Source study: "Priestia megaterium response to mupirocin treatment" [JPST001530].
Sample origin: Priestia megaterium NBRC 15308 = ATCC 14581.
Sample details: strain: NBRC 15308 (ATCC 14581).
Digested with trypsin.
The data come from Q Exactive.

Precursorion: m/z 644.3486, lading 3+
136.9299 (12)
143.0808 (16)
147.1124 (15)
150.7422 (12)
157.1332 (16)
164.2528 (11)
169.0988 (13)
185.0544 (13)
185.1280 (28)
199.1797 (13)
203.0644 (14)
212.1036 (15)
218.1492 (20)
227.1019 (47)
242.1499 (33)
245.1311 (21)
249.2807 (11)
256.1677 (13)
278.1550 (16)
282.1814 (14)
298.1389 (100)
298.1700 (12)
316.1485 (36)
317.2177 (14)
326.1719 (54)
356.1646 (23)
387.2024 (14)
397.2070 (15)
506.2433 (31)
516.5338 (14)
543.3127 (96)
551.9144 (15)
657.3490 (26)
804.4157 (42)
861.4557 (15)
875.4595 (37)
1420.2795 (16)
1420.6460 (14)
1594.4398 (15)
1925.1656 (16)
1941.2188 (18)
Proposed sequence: DSLIAALQMLAFNPEVAK
Confidence in the match: very high
PTMs: none
Formula: C87H143N21O26S
Matched intensity: 67%
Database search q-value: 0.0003
From protein: Amylo-alpha-1,6-glucosidase family protein (BG04_848, A0A0B6AUX5)
Protein positions: 282-299
Measured neutral mass: 1930.024 Da
Order not fixed by the main ion series: D1-S2, I4-L10, P14-E15
Peaks accounted for:
| m/z | ion |
|---|---|
| 298.1389 | b3-H2O |
| 543.3127 | y5 |
| 326.1719 | int(PEV) |
| 227.1019 | int(PE) |
| 804.4157 | y7 |
| 875.4595 | y8 |
| 316.1485 | b3 |
| 242.1499 | int(LQ) |
| 185.1280 | int(IA) |
| 657.3490 | y6 |
| 245.1311 | int(ML) |
| 218.1492 | y2 |
| 157.1332 | int(IA-CO) |
| 143.0808 | int(AA) |
| 147.1124 | y1 |
| 212.1036 | int(NP) |
| 397.2070 | int(PEVA) |
| 203.0644 | b2 |
| 317.2177 | y3 |
| 185.0544 | b2-H2O |